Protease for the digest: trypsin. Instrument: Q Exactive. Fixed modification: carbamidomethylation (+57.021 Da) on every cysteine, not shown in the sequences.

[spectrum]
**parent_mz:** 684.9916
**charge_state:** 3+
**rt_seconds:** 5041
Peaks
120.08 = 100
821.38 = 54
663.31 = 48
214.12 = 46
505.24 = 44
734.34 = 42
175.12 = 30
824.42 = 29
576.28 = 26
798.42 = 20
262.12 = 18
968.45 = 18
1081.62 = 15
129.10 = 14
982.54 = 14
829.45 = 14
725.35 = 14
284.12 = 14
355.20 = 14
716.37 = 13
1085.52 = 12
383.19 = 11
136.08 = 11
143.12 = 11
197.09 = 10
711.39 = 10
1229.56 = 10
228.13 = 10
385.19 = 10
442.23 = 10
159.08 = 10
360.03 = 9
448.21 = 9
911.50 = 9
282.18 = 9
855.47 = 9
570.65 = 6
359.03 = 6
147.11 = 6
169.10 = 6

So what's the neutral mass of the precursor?
First m/z − 1.00728, then × 3: 2051.953 Da.

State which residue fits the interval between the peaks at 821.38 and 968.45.
Delta = 147.07; match: phenylalanine (F) (residue mass 147.07).

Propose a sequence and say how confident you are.
#1 VNLDPEGVFNFSASAGTGDR, 0.99

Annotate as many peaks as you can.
{"120.08": "imm F", "159.08": "int SA", "175.12": "y1", "197.09": "b2-NH3", "214.12": "b2", "228.13": "int NL", "262.12": "int FN", "284.12": "int PEG", "383.19": "int PEGV", "442.23": "b4", "448.21": "y4", "505.24": "y5", "576.28": "y6", "663.31": "y7", "725.35": "b7", "734.34": "y8", "821.38": "y9", "824.42": "b8", "968.45": "y10", "1085.52": "b10", "1229.56": "y12"}

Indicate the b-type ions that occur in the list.
b2, b4, b7, b8 and b10.

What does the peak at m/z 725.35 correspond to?
m/z 725.35: b7, the first 7 residues (VNLDPEG), charge 1+.